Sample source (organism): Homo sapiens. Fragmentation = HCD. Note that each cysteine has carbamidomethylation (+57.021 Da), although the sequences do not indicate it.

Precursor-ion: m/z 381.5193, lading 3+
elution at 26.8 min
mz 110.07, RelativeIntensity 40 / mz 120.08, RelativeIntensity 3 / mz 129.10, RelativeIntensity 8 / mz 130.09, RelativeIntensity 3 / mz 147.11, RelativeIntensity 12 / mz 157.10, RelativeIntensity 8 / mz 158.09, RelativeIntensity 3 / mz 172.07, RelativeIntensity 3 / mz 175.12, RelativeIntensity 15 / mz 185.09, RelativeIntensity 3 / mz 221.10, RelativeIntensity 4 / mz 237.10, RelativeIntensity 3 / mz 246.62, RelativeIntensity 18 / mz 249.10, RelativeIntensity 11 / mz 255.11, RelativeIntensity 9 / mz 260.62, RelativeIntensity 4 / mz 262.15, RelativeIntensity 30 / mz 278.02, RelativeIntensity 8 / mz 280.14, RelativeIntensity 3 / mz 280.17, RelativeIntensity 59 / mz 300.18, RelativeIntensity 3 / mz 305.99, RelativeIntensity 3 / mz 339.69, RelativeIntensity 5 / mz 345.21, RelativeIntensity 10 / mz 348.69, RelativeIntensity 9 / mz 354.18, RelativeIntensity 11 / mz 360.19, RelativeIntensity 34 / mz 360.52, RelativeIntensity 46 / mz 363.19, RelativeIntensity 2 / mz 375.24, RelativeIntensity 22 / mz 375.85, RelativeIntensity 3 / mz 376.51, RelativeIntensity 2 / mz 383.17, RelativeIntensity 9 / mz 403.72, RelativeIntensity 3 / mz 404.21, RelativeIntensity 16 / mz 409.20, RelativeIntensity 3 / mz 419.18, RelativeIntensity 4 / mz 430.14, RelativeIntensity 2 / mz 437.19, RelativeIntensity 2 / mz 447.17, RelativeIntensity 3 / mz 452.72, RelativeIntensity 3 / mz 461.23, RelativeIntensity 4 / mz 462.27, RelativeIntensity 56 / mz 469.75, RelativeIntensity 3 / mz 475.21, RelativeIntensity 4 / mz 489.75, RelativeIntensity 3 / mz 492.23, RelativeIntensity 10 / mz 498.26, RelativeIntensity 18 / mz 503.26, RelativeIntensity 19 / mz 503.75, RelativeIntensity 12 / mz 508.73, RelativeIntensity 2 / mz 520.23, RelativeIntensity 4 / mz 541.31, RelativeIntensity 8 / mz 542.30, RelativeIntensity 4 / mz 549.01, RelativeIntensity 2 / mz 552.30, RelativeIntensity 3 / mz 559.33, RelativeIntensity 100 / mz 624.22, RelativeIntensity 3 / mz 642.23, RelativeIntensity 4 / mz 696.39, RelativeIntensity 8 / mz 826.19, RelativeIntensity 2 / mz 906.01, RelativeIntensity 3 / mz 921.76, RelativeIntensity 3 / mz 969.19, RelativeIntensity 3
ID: M[+15.9949]GNQHPSISR 99%
Formula: C45H75N17O16S
Precursor error: +5.4 ppm
Matched intensity: 74%
Cleavages seen: 8 of 9
Species: Homo sapiens
Order not shown by the fragments: N3-Q4
Assigned peaks: y1 (175.12), y2 (262.15), y3 (375.24), y4 (462.27), y5 (559.33), y5²⁺ (280.17), y6 (696.39), y6²⁺ (348.69), y8²⁺ (469.75), y9²⁺ (498.26), b4 (447.17), y1-NH3 (158.09), y5-H2O (541.31), y5-NH3 (542.30), y6-H2O²⁺ (339.69), y7-H2O²⁺ (403.72), y7-NH3²⁺ (404.21), y8-NH3²⁺ (461.23), y9-NH3²⁺ (489.75), b3-CH4SO (255.11), b4-CH4SO (383.17), b4-NH3 (430.14), b5-CH4SO (520.23), precursor-CH4SO³⁺ (360.19), precursor-NH3³⁺ (375.85), internal-PS-CO (157.10), internal-GN (172.07), internal-PS (185.09), internal-GNQH (437.19), H immonium (110.07), precursor-CH4SO³⁺ iso1 (360.52)